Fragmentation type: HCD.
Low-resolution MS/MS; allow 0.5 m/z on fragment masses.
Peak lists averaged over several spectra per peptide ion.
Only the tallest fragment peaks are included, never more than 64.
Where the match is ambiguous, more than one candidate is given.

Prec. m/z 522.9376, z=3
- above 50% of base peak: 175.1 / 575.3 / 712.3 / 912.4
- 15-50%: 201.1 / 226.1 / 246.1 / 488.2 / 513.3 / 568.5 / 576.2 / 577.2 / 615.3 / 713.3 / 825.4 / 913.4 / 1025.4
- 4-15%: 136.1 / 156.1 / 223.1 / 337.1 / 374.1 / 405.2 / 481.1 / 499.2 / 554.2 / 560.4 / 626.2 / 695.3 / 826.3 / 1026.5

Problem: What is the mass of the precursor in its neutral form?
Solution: Applying (m/z − 1.00728) × 3 yields 1565.791 Da.

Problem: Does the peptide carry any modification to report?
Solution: No, none.

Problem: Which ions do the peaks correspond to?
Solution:
175.1: y1+
246.1: y2+
374.1: y4+
488.2: y5+
575.3: y6+
712.3: y7+
825.4: y8+
912.4: y9+
1025.4: y10+
513.3: y10++
499.2: y14+++
626.2: b12++
695.3: y7-NH3+
576.2: y6+ M+1
713.3: y7+ M+1
826.3: y8+ M+1
913.4: y9+ M+1
1026.5: y10+ M+1

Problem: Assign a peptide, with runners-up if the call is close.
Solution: AVENQLSLHSNGAAR
Reliability: near certain

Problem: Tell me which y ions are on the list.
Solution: y1, y2, y4, y5, y6, y7, y8, y9, y10 and y14.

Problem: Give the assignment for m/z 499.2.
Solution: m/z 499.2 is due to y14+++, that is, the last 14 residues (VENQLSLHSNGAAR), charge 3+.

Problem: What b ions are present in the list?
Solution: b12.